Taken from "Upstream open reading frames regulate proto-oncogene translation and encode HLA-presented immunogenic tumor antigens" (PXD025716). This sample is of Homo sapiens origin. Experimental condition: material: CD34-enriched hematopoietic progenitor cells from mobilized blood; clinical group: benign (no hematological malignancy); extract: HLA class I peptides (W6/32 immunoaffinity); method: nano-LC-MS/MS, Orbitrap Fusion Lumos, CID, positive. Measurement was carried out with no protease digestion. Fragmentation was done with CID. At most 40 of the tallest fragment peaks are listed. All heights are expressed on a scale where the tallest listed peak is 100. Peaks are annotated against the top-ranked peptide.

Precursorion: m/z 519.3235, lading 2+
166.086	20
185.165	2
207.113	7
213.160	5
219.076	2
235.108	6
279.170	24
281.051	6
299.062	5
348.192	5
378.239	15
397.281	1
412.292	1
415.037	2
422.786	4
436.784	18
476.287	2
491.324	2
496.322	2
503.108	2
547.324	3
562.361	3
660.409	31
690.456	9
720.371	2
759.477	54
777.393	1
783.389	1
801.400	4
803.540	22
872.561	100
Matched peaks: 872.561 b(8) | 759.477 b(7) | 660.409 b(6) | 279.170 y(2) | 803.540 y(7) | 166.086 y(1) | 436.784 b(8)++ | 378.239 y(3) | 690.456 y(6) | 207.113 a(2) | 235.108 b(2) | 213.160 internal-IV | 348.192 b(3) | 562.361 y(5) | 547.324 b(5) | 476.287 b(4) | 185.165 internal-IV-CO | 491.324 y(4) | 397.281 internal-AIVL | 412.292 internal-KAIV
Putative IDs:
  AYLKAIVLF (near certain, 99%)
Molecular formula: C53H84N10O11
Intensity explained: 92%
Bonds covered: 7 of 8
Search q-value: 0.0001
Measured neutral mass: 1036.632 Da